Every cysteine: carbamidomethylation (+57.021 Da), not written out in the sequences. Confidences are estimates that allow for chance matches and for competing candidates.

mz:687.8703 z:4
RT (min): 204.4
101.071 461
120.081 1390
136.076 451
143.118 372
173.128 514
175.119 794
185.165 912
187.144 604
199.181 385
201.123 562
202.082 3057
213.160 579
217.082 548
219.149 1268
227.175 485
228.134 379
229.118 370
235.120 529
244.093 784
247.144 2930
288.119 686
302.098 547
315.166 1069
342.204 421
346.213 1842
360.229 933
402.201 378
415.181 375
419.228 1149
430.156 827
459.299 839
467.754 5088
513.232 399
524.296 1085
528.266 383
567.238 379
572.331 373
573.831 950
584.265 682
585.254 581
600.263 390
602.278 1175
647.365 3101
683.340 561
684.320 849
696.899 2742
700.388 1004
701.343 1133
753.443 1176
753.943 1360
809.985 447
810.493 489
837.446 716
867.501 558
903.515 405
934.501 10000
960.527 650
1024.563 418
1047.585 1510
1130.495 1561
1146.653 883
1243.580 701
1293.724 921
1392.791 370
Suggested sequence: SNLSEAVQDADLLVFVIPHQFIHR
P(correct): 99%
Modifications: none
Formula: C125H194N34O36
Error: +4.6 ppm
Bond coverage: 18 of 23
Protein: Glycerol-3-phosphate dehydrogenase 1-like protein (GPD1L, Q8N335)
Organism: Homo sapiens
Precursor neutral mass: 2747.452 Da
Order not shown by the fragments: S1-N2, E5-A6, D9-A10, F21-H23
Peak assignments:
101.071 461 Q immonium
120.081 1390 F immonium
136.076 451 n/a
143.118 372 n/a
173.128 514 LS-CO internal
175.119 794 y1
185.165 912 LV-CO internal
187.144 604 n/a
199.181 385 LL-CO internal
201.123 562 LS internal
202.082 3057 b2
213.160 579 LV internal
217.082 548 SE internal
219.149 1268 VF-CO internal
227.175 485 LL internal
228.134 379 NL internal
229.118 370 DL internal
235.120 529 PH internal
244.093 784 QD internal
247.144 2930 VF internal
288.119 686 SEA internal
302.098 547 DAD internal
315.166 1069 b3
342.204 421 DLL internal
346.213 1842 VFV internal
360.229 933 LVF internal
402.201 378 b4
415.181 375 DADL internal
419.228 1149 y6++
430.156 827 QDAD internal
459.299 839 LVFV internal
467.754 5088 y7++
513.232 399 b5-H2O
524.296 1085 y8++
528.266 383 n/a
567.238 379 n/a
572.331 373 y4
573.831 950 y9++
584.265 682 b6-H2O
585.254 581 b6-NH3
600.263 390 n/a
602.278 1175 b6
647.365 3101 y10++
683.340 561 b7-H2O
684.320 849 b7-NH3
696.899 2742 y11++
700.388 1004 y5
701.343 1133 b7
753.443 1176 y12++
753.943 1360 y12++ M+1
809.985 447 y13++
810.493 489 y13++ M+1
837.446 716 y6
867.501 558 y14++
903.515 405 n/a
934.501 10000 y7
960.527 650 y16++
1024.563 418 y17++
1047.585 1510 y8
1130.495 1561 b11
1146.653 883 y9
1243.580 701 b12
1293.724 921 y10
1392.791 370 y11

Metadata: The biological material was derived from Homo sapiens. Conditions of this sample: material: prostate tissue, FFPE radical prostatectomy; extract: whole cell protein extract, FASP digest; method: super-SILAC spike-in, SAX fractionation, Q Exactive. Method used for fragmentation: HCD.